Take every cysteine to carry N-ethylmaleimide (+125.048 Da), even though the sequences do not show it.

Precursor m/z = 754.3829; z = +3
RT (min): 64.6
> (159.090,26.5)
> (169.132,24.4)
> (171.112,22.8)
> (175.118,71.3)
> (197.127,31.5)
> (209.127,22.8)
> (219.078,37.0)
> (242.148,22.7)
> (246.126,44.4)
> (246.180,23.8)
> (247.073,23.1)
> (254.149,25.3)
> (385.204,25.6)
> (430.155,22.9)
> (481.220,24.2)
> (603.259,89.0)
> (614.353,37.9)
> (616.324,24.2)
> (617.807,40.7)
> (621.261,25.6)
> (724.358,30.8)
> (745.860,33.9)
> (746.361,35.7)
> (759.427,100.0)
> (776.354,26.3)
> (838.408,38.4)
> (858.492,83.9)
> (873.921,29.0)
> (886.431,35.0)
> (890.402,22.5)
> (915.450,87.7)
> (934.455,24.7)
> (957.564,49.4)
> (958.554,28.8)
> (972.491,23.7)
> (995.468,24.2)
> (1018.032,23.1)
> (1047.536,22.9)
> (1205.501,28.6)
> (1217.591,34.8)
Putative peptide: NGEKM[Oxidation]SINAEDVVVGDLVEVK, probability 90%
PTMs: oxidation on M5
Chemical formula: C95H161N25O36S
Mass error: +0.5 ppm
Bonds covered: 8 of 20
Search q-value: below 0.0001
Source protein: Sodium/potassium-transporting ATPase subunit alpha-1 (Atp1a1, P06685)
Residues: 174-194
Protein's organism: Rattus norvegicus
Precursor neutral mass: 2260.127 Da
Fragment annotation:
246.180,y2
759.427,y7
858.492,y8
957.564,y9
776.354,b7
890.402,b8
481.220,b9^2
1205.501,b11
603.259,b11^2
972.491,y18-NH3^2
385.204,internal VGDL
430.155,internal NAED

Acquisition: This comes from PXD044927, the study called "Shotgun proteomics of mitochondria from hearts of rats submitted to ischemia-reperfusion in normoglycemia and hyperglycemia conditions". Species of origin: Rattus norvegicus. The protease used was trypsin. The instrument used was Q Exactive HF.